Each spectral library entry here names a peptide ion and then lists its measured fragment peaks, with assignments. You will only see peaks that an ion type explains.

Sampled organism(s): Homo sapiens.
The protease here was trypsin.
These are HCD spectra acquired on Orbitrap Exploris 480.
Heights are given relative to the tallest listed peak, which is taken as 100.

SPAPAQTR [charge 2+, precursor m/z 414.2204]
m/z 740.4034 (I=3) y7
m/z 643.3491 (I=43) y6
m/z 572.3129 (I=100) y5
m/z 555.2880 (I=6) y5-NH3
m/z 475.2615 (I=16) y4
m/z 404.2197 (I=9) y3
m/z 370.7057 (I=4) y7^2
m/z 322.1805 (I=3) y6^2
m/z 297.1546 (I=4) int. PAQ
m/z 286.6602 (I=37) y5^2
m/z 256.1283 (I=14) b3
m/z 238.1181 (I=7) b3-H2O
m/z 185.0912 (I=44) b2
m/z 175.1183 (I=15) y1
m/z 169.0965 (I=12) int. PA
m/z 157.0965 (I=34) a2
m/z 141.1017 (I=16) int. PA-CO
m/z 112.0865 (I=3) imm(R-NH3)
Conf.: near certain

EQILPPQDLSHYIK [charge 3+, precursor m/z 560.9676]
m/z 1100.5697 (I=29) y9
m/z 1003.5178 (I=9) y8
m/z 875.4604 (I=14) y7
m/z 760.4277 (I=8) y6
m/z 647.3489 (I=9) y5
m/z 599.3150 (I=100) y10^2
m/z 550.7881 (I=44) y9^2
m/z 438.1971 (I=11) int. PPQD
m/z 371.1899 (I=12) b3
m/z 353.1818 (I=31) b3-H2O
m/z 260.1956 (I=13) y2
m/z 258.1098 (I=35) b2
m/z 240.0974 (I=46) b2-H2O
m/z 227.1747 (I=10) int. IL
m/z 226.1182 (I=9) int. PQ
m/z 201.1231 (I=16) int. LS
m/z 199.1795 (I=16) int. IL-CO
m/z 147.1124 (I=34) y1
m/z 136.0753 (I=32) imm(Y)
m/z 130.0856 (I=16) y1-NH3
m/z 129.1018 (I=40) y1-H2O
m/z 110.0711 (I=14) imm(H)
Conf.: near certain

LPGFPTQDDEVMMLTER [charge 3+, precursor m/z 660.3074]
m/z 1199.5580 (I=24) b11
m/z 1100.4816 (I=38) b10
m/z 971.4427 (I=19) b9
m/z 879.4411 (I=15) y7
m/z 780.3708 (I=100) y6
m/z 686.2603 (I=6) int. PTQDDE
m/z 649.3278 (I=81) y5
m/z 557.2155 (I=11) int. PTQDD
m/z 518.2912 (I=52) y4
m/z 501.2638 (I=7) y4-NH3
m/z 415.2319 (I=14) b4
m/z 405.2064 (I=39) y3
m/z 360.1010 (I=6) int. DDE
m/z 231.0954 (I=7) int. TE
m/z 175.1181 (I=30) y1
m/z 120.0801 (I=13) imm(F)
Conf.: near certain

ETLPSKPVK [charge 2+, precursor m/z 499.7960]
m/z 768.4946 (I=13) y7
m/z 655.4116 (I=100) y6
m/z 637.4014 (I=5) y6-H2O
m/z 558.3589 (I=14) y5
m/z 490.7948 (I=7) precursor-H2O^2
m/z 471.3264 (I=7) y4
m/z 343.2328 (I=48) y3
m/z 328.2093 (I=47) y6^2
m/z 326.1688 (I=9) b3-H2O
m/z 325.2223 (I=6) y3-H2O
m/z 313.1859 (I=19) int. PSK
m/z 231.0968 (I=25) b2
m/z 216.1333 (I=6) int. SK
m/z 213.0863 (I=42) b2-H2O
m/z 203.1018 (I=13) a2
m/z 197.1278 (I=12) int. PV
m/z 185.0912 (I=19) int. PS
m/z 169.1326 (I=6) int. PV-CO
m/z 147.1122 (I=43) y1
m/z 130.0857 (I=26) y1-NH3
m/z 129.1018 (I=82) y1-H2O
Conf.: near certain